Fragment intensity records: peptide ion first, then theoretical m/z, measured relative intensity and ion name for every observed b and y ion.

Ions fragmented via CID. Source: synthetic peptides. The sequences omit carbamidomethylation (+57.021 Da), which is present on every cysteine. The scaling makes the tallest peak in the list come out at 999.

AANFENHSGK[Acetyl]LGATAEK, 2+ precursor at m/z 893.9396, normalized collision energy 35
(276.155,80) "y2"
(347.193,110) "y3"
(404.193,30) "b4"
(430.248,40) "y8^2+"
(448.240,320) "y4"
(458.759,40) "y9^2+"
(502.275,50) "y10^2+"
(519.277,110) "y5"
(533.235,140) "b5"
(549.752,110) "b10^2+"
(570.804,40) "y11^2+"
(576.299,549) "y6"
(606.294,40) "b11^2+"
(627.826,50) "y12^2+"
(634.805,90) "b12^2+"
(647.278,110) "b6"
(670.323,130) "b13^2+"
(689.383,470) "y7"
(692.347,170) "y13^2+"
(720.847,120) "b14^2+"
(756.365,340) "b15^2+"
(765.881,410) "y14^2+"
(784.337,430) "b7"
(820.887,170) "b16^2+"
(822.902,679) "y15^2+"
(858.421,310) "y16^2+"
(859.488,150) "y8"
(871.369,669) "b8"
(916.510,679) "y9"
(928.391,160) "b9"
(1003.542,999) "y10"
(1098.496,310) "b10"
(1140.601,679) "y11"
(1211.580,649) "b11"
(1254.644,599) "y12"
(1268.602,190) "b12"
(1339.639,440) "b13"
(1383.686,300) "y13"
(1440.687,190) "b14"
(1511.724,170) "b15"
(1530.755,80) "y14"
(1640.766,340) "b16"

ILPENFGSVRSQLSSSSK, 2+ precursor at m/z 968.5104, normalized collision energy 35
(495.241,30) "y5"
(608.325,30) "y6"
(714.382,20) "b6"
(742.379,110) "y14^2+"
(764.910,20) "b14^2+"
(806.900,20) "y15^2+"
(823.416,40) "y8"
(851.942,20) "b16^2+"
(855.426,999) "y16^2+"
(858.436,10) "b8"
(895.458,10) "b17^2+"
(911.968,80) "y17^2+"
(957.504,20) "b9"
(979.517,40) "y9"
(1078.585,20) "y10"
(1113.605,30) "b10"
(1165.617,20) "y11"
(1200.637,10) "b11"
(1222.639,50) "y12"
(1328.696,30) "b12"
(1369.707,30) "y13"
(1441.780,40) "b13"
(1483.750,20) "y14"
(1528.812,20) "b14"
(1615.844,20) "b15"
(1702.876,10) "b16"
(1709.845,40) "y16"

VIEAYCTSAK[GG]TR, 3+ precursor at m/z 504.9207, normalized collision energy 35
(213.160,150) "b2"
(276.167,20) "y2"
(338.690,10) "y5^2+"
(342.202,30) "b3"
(389.214,10) "y6^2+"
(413.239,20) "b4"
(469.230,70) "y7^2+"
(518.305,30) "y3"
(550.761,70) "y8^2+"
(576.303,10) "b5"
(586.280,110) "y9^2+"
(589.342,20) "y4"
(650.801,999) "y10^2+"
(676.374,40) "y5"
(707.343,90) "y11^2+"
(777.421,20) "y6"

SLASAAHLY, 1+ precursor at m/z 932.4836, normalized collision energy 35
(432.224,130) "y3"
(501.267,30) "b6"
(503.261,30) "y4"
(574.298,30) "y5"
(638.326,330) "b7"
(661.330,50) "y6"
(732.367,50) "y7"
(751.410,999) "b8"

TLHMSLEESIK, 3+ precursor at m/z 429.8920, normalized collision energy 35
(130.602,30) "y2^2+"
(147.113,100) "y1"
(215.139,50) "b2"
(238.639,20) "y4^2+"
(242.123,20) "b4^2+"
(260.197,50) "y2"
(285.639,120) "b5^2+"
(303.161,70) "y5^2+"
(342.181,250) "b6^2+"
(347.229,260) "y3"
(352.198,260) "b3"
(359.703,150) "y6^2+"
(403.219,130) "y7^2+"
(406.702,370) "b7^2+"
(468.739,70) "y8^2+"
(471.223,70) "b8^2+"
(476.271,869) "y4"
(483.238,60) "b4"
(514.740,50) "b9^2+"
(537.268,370) "y9^2+"
(570.270,250) "b5"
(571.282,90) "b10^2+"
(593.810,150) "y10^2+"
(605.314,999) "y5"
(683.354,210) "b6"
(718.398,90) "y6"
(805.430,40) "y7"
(812.397,50) "b7"

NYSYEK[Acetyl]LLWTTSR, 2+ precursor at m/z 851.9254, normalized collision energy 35
(262.151,30) "y2"
(278.114,30) "b2"
(363.199,110) "y3"
(365.146,20) "b3"
(464.246,500) "y4"
(588.325,10) "y9^2+"
(650.326,999) "y5"
(657.251,30) "b5"
(669.856,20) "y10^2+"
(713.372,30) "y11^2+"
(763.410,360) "y6"
(764.870,60) "b12^2+"
(794.904,40) "y12^2+"
(827.357,90) "b6"
(876.494,200) "y7"
(940.441,180) "b7"
(1046.599,130) "y8"
(1053.525,470) "b8"
(1175.642,140) "y9"
(1239.604,340) "b9"
(1338.705,110) "y10"
(1340.652,100) "b10"
(1425.737,210) "y11"
(1441.700,20) "b11"

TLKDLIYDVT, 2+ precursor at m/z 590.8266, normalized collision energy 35
(215.139,70) "b2"
(219.134,40) "y2"
(334.161,40) "y3"
(343.234,40) "b3"
(458.261,10) "b4"
(481.763,400) "b8^2+"
(497.224,230) "y4"
(531.297,999) "b9^2+"
(540.303,10) "y9^2+"
(571.345,110) "b5"
(610.308,50) "y5"
(684.429,400) "b6"
(838.419,20) "y7"
(847.492,200) "b7"
(962.519,360) "b8"
(966.514,80) "y8"
(1061.588,130) "b9"

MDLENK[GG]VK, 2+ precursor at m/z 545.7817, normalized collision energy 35
(246.181,210) "y2"
(247.075,599) "b2"
(360.159,330) "b3"
(366.206,20) "y5^2+"
(423.195,889) "b6^2+"
(472.729,30) "b7^2+"
(480.261,450) "y7^2+"
(488.319,719) "y3"
(489.201,460) "b4"
(602.362,999) "y4"
(603.244,340) "b5"
(731.405,929) "y5"
(844.489,939) "y6"
(845.382,519) "b6"
(944.451,480) "b7"
(959.516,400) "y7"

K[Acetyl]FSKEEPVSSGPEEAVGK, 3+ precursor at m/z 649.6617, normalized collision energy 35
(204.134,70) "y2"
(303.203,50) "y3"
(318.181,70) "b2"
(331.679,10) "b5^2+"
(365.193,310) "y7^2+"
(374.240,70) "y4"
(393.703,160) "y8^2+"
(396.200,20) "b6^2+"
(405.213,50) "b3"
(437.219,150) "y9^2+"
(444.727,719) "b7^2+"
(480.735,549) "y10^2+"
(494.261,679) "b8^2+"
(503.282,70) "y5"
(530.269,30) "y11^2+"
(533.308,20) "b4"
(537.777,480) "b9^2+"
(578.796,480) "y12^2+"
(581.293,180) "b10^2+"
(609.804,310) "b11^2+"
(632.325,150) "y6"
(643.317,190) "y13^2+"
(662.351,30) "b5"
(707.838,10) "y14^2+"
(722.851,30) "b13^2+"
(729.378,739) "y7"
(771.886,40) "y15^2+"
(786.399,739) "y8"
(787.373,290) "b14^2+"
(791.393,330) "b6"
(815.402,250) "y16^2+"
(822.891,150) "b15^2+"
(872.425,310) "b16^2+"
(873.431,619) "y9"
(888.446,50) "b7"
(900.936,40) "b17^2+"
(960.463,999) "y10"
(987.515,430) "b8"
(1059.532,50) "y11"
(1074.547,120) "b9"
(1156.584,20) "y12"
(1161.579,40) "b10"
(1218.600,70) "b11"

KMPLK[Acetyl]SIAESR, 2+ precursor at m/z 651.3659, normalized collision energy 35
(260.143,50) "b2"
(262.151,120) "y2"
(391.194,30) "y3"
(416.730,10) "y7^2+"
(462.231,60) "y4"
(470.280,20) "b4"
(473.272,20) "y8^2+"
(521.798,999) "y9^2+"
(564.310,10) "b10^2+"
(575.315,50) "y5"
(587.318,500) "y10^2+"
(640.385,40) "b5"
(662.347,180) "y6"
(727.417,10) "b6"
(832.452,130) "y7"
(840.501,40) "b7"
(911.538,40) "b8"
(945.536,70) "y8"
(1040.581,140) "b9"
(1042.589,809) "y9"
(1127.613,20) "b10"
(1173.630,130) "y10"

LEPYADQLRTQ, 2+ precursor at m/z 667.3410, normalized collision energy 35
(243.134,10) "b2"
(404.225,30) "y3"
(517.309,20) "y4"
(546.278,999) "y9^2+"
(574.287,10) "b5"
(645.368,30) "y5"
(760.395,20) "y6"
(817.373,20) "b7"
(831.432,20) "y7"
(930.457,20) "b8"
(1086.558,30) "b9"
(1091.548,60) "y9"
(1187.605,20) "b10"